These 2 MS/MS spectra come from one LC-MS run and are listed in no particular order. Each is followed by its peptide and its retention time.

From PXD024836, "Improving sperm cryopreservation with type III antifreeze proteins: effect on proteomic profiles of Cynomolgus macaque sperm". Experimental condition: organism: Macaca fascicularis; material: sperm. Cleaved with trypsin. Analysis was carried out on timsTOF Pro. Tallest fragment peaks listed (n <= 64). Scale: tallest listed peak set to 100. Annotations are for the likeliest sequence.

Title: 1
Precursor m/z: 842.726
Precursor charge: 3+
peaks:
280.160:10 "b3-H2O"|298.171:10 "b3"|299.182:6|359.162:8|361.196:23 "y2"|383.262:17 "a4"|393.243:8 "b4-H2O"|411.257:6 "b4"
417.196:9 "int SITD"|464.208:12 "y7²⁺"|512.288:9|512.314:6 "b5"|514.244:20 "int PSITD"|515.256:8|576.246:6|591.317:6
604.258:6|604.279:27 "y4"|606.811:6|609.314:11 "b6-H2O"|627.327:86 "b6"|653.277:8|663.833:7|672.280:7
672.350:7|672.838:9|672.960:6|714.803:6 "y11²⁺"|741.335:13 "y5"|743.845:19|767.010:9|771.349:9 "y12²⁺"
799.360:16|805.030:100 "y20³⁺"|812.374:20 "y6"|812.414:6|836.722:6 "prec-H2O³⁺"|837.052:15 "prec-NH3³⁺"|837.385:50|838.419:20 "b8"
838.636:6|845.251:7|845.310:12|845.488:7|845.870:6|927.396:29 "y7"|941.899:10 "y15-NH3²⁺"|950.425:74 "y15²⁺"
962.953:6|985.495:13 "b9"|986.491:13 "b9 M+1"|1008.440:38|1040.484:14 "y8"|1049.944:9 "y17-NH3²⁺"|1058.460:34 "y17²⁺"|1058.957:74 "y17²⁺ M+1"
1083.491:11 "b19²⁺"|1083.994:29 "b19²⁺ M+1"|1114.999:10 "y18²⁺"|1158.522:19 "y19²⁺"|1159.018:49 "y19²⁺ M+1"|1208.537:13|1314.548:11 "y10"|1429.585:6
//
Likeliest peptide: IPSITDPNFINNC(+57.02)LDAHNEWR - very likely or PISITDPNFINNC(+57.02)LDAHNEWR - long shot
Recorded at 59.0 min

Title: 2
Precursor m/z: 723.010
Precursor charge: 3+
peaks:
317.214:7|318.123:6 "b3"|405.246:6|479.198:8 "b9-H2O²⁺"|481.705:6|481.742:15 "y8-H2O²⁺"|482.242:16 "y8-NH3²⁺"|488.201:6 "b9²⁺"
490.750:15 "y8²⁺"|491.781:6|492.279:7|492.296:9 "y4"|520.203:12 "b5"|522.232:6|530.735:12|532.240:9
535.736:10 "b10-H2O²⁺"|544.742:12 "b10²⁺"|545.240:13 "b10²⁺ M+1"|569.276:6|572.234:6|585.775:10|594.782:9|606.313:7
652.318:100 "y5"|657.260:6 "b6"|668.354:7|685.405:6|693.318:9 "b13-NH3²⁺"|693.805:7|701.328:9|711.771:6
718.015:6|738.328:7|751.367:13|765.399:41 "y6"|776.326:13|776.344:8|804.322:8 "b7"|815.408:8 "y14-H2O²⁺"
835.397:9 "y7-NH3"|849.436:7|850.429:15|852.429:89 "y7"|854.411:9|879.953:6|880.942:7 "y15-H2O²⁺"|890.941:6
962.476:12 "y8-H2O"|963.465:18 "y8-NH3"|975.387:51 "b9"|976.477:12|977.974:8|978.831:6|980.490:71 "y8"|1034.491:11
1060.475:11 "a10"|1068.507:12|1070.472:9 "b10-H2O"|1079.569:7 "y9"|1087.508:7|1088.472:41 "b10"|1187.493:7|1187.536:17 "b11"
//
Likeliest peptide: TDTAMHFGNLVQSIC(+57.02)FLGR - near certain
Recorded at 69.5 min